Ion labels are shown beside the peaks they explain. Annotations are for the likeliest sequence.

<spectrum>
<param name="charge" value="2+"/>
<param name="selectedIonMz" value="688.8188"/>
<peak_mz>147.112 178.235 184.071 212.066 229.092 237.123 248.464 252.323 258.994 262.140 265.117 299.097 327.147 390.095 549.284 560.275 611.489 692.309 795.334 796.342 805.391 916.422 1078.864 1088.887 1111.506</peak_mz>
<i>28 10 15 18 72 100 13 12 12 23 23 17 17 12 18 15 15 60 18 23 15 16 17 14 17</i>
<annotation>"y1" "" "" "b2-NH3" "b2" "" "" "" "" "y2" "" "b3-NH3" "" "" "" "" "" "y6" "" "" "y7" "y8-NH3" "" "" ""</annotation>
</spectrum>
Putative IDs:
  NNSQQLSDLDN[Deamidated]K - high, 90%
Molecular formula: C54H89N17O25 | Monoisotopic mass: 1375.6216 Da | Precursor error: +1.1 ppm | Share of listed intensity explained: 41% | Bonds covered: 5 of 11 | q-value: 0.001 | Organism: Caenorhabditis elegans | Measured neutral mass: 1375.623 Da | Order taken from the database: S3-Q5, S7-D10

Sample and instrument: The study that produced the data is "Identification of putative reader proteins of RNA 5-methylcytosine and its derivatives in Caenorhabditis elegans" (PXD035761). The sample was taken from Caenorhabditis elegans. The peptides result from digestion with trypsin. The measurements were made on Q Exactive. Processing: isotope clusters collapsed and converted to charge 1; other peaks left as measured.